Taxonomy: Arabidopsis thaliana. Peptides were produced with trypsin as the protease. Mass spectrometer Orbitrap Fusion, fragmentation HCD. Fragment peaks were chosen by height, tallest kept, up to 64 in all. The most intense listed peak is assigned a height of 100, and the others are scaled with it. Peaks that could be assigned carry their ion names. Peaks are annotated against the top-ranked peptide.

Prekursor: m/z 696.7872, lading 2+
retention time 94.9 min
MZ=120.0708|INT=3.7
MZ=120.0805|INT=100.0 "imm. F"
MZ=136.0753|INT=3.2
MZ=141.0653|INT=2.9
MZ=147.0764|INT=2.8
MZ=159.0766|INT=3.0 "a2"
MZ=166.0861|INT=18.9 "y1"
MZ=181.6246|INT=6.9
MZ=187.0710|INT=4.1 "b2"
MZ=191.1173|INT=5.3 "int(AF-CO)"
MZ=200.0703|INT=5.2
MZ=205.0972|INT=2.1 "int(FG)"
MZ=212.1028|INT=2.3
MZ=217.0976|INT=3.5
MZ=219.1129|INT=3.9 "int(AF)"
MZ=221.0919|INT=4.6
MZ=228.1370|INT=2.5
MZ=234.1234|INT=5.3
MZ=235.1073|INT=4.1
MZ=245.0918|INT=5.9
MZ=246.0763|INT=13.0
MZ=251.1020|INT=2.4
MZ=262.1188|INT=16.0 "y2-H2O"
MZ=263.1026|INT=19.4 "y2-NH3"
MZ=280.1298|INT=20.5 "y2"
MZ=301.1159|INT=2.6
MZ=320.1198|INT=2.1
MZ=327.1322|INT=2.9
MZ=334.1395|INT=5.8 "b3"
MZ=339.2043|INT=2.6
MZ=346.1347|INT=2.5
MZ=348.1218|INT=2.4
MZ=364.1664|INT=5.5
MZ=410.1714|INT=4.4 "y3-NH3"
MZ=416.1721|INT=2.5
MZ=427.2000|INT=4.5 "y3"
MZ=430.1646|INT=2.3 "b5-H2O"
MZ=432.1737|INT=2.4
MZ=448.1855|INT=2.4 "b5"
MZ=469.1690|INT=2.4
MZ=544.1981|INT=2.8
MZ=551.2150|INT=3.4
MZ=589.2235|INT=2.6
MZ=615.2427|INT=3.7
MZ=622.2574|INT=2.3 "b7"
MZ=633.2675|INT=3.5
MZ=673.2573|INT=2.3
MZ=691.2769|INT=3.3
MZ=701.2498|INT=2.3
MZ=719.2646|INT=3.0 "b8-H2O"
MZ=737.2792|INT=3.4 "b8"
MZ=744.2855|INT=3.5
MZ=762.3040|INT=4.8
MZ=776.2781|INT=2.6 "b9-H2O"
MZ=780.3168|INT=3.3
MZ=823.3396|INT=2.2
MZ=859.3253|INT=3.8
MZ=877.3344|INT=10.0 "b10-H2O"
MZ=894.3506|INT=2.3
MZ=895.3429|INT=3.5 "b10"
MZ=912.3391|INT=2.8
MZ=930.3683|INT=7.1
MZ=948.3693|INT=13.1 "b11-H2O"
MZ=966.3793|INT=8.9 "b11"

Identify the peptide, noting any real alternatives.
ADFGGSSDGTAFNF, probability 0.99

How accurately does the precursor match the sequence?
Referenced to the computed m/z of 696.7888, the error is -2.2 ppm.

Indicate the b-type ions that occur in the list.
b2, b3, b5, b7, b8, b10 and b11.

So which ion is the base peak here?
m/z 120.0805 is imm. F: the immonium ion of phenylalanine.